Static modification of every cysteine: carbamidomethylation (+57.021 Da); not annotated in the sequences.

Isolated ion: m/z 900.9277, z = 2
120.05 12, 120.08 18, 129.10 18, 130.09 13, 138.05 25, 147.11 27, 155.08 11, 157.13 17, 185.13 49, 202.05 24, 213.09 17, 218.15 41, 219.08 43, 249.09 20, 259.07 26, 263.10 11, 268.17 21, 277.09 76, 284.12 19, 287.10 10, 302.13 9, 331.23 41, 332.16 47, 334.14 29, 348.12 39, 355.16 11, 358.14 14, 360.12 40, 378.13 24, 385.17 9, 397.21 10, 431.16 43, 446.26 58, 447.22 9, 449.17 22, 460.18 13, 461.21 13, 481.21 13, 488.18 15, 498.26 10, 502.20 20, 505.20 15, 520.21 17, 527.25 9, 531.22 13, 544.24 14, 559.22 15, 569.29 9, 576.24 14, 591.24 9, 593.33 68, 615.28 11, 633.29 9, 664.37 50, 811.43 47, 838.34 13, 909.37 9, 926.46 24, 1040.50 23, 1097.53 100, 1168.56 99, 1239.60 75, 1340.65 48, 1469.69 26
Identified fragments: 120.08 imm. F, 129.10 y1-H2O, 130.09 y1-NH3, 147.11 y1, 157.13 a2, 185.13 b2, 218.15 y2, 219.08 internal-AM(ox), 249.09 internal-M(ox)E-CO, 259.07 internal-M(ox)E-H2O, 263.10 internal-DF, 268.17 b3-CH4SO, 277.09 internal-M(ox)E, 284.12 internal-ETA-H2O, 287.10 internal-GND, 302.13 internal-ETA, 331.23 y3, 332.16 b3, 334.14 internal-DFA, 348.12 internal-AM(ox)E, 358.14 internal-AGND, 360.12 internal-M(ox)ET-H2O, 378.13 internal-M(ox)ET, 397.21 b4-CH4SO, 446.26 y4, 447.22 internal-AFDL, 449.17 internal-AM(ox)ET, 461.21 b4, 481.21 internal-DFAF, 498.26 b5-CH4SO, 544.24 b5-H2O, 569.29 b6-CH4SO, 593.33 y5, 615.28 b6-H2O, 633.29 b6, 664.37 y6, 811.43 y7, 926.46 y8, 1040.50 y9, 1097.53 y10, 1168.56 y11, 1239.60 y12, 1340.65 y13, 1469.69 y14
Assignment: IAM(ox)ETAAGNDFAFDLAK (high)
Molecular formula: C79H121N19O27S
Theoretical neutral mass: 1799.8400 Da
Mass error: +0.5 ppm
Explained intensity: 82%
Backbone bonds with an ion: 15 of 16
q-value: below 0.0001
Neutral mass: 1799.841 Da
Order not shown by the fragments: I1-A2

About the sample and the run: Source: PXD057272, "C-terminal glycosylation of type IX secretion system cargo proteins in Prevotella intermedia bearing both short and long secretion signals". Source organism: Prevotella intermedia ATCC 25611 = DSM 20706. The sample: strain: ATCC 25611; medium: brain-heart infusion and tryptic soy broth with hemin, vitamin K and cysteine; time: 24 h growth. Digestion: trypsin. For these measurements the instrument was Orbitrap Fusion Lumos.